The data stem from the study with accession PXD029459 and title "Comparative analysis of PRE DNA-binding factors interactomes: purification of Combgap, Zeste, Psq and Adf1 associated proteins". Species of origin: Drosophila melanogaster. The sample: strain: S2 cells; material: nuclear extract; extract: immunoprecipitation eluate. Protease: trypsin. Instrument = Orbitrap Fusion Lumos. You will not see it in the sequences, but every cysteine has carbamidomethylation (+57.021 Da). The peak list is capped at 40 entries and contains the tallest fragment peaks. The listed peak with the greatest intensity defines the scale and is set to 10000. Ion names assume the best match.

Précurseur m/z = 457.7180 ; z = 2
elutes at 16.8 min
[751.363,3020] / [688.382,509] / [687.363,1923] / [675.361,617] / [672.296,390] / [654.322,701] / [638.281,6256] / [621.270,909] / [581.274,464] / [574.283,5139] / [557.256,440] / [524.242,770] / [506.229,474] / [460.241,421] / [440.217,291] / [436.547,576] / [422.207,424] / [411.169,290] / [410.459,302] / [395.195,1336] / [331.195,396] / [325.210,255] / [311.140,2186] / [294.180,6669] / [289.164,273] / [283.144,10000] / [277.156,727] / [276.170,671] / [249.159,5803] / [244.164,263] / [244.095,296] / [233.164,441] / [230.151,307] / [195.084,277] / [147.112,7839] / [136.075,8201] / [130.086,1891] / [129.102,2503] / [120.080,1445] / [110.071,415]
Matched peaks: {"129.102": "y1-H2O", "130.086": "y1-NH3", "136.075": "Y immonium", "147.112": "y1", "230.151": "y2-CH4SO", "249.159": "a2", "277.156": "b2", "331.195": "y3-CH4SO", "395.195": "y3", "460.241": "y4-CH4SO", "506.229": "y4-H2O", "524.242": "y4", "574.283": "y5-CH4SO", "638.281": "y5", "687.363": "y6-CH4SO", "751.363": "y6"}
Peptide matches: {"YLNETM(ox)K": 0.99}
Modifications: oxidation on M6 | Elemental formula: C39H63N9O14S | Error: -0.1 ppm | Bond coverage: 5 of 6 | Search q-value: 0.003 | Precursor neutral mass: 913.421 Da